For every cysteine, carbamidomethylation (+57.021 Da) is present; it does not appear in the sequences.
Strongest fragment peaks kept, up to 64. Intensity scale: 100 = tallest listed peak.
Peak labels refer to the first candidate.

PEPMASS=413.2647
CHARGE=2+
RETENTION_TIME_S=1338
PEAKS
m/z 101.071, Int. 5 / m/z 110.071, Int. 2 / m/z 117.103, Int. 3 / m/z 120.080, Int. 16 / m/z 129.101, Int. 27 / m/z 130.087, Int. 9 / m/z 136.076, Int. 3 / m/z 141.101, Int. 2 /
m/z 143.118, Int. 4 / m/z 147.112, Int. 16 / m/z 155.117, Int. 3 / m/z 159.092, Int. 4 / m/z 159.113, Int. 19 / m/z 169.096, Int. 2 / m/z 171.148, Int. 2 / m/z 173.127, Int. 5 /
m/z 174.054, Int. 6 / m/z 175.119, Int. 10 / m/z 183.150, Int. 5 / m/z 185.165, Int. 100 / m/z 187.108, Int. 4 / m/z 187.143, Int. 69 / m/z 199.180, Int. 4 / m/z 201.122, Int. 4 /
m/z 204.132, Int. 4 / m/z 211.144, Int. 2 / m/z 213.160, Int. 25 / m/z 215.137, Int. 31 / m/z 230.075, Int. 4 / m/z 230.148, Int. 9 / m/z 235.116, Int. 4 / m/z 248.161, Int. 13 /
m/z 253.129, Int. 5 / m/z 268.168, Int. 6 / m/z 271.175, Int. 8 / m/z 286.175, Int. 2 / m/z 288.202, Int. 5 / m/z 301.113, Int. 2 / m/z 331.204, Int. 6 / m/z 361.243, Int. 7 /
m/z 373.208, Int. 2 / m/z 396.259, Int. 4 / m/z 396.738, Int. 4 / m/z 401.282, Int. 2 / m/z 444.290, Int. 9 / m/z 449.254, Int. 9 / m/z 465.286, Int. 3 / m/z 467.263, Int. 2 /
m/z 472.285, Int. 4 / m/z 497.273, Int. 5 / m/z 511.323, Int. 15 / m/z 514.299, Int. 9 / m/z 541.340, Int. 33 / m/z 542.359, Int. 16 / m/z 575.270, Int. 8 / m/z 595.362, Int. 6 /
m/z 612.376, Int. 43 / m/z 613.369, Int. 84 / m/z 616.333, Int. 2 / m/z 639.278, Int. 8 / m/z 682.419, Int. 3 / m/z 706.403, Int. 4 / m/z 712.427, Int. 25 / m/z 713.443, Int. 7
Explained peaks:
  147.112 y1 +K
  248.161 y2 +T
  361.243 y3 +I
  514.299 y4 +H[Oxidation]
  613.369 y5 +V
  712.427 y6 +V
  213.160 b2 +LV
  465.286 b4 +VH[Oxidation]
  129.101 y1-H2O
  130.087 y1-NH3
  230.148 y2-H2O
  497.273 y4-NH3
  595.362 y5-H2O
  331.204 b6-H2O^2
  185.165 a2
  187.143 int. IT-CO
  215.137 int. IT
  253.129 int. VH[Oxidation]
  467.263 int. VH[Oxidation]IT
  110.071 imm. H
Rank 1: LVVH[Oxidation]ITK (confidence 0.90)
Calculated monoisotopic mass: 824.5120 Da
Error: +3.5 ppm
Bond coverage: 6 of 6
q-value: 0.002

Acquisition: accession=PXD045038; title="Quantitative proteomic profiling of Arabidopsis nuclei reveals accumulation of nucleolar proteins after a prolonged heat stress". Sample source (organism): Arabidopsis thaliana. The study asks how heat stress changes the nuclear proteome of Arabidopsis seedlings. Nuclei were isolated from 15-day-old Col-0 seedlings at 22 °C, after 37 °C for 4 h or 24 h, and after 24 h recovery at 22 °C, with three biological replicates each, and analysed by label-free quantification. Proteins were subjected to digestion with trypsin. Which instrument? Q Exactive Plus.